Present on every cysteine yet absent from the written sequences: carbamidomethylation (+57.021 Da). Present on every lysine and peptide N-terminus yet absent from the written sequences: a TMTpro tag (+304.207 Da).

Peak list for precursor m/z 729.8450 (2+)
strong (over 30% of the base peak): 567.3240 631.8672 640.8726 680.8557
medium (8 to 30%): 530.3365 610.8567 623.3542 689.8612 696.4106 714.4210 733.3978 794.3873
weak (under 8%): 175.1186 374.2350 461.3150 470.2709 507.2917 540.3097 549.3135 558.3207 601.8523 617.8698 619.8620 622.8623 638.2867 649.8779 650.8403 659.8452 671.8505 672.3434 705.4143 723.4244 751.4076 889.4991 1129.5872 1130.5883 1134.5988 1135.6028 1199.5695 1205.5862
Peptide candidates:
1. RS(ph)PS(ph)PPPTR 99%
Precursor error: +0.0 ppm; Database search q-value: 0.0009; Protein's organism: Homo sapiens; Neutral mass: 1457.675 Da; Order not fixed by the main ion series: S2-S4, P6-T8
Peak assignments:
y1	175.1186
b1	461.3150
y4	470.2709
b2-98	530.3365
y5-18	549.3135
y5	567.3240
p-98^2	680.8557
y7-98	733.3978
b4-98	794.3873

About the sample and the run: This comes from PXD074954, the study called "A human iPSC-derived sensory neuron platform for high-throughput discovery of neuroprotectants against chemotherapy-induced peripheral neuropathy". Source species: Homo sapiens. The sample: run type: fraction series; extract: Fe-NTA phosphopeptide enrichment; fraction: 7. Cleavage enzyme: trypsin. For these measurements the instrument was Orbitrap Ascend and fragmentation was done by HCD.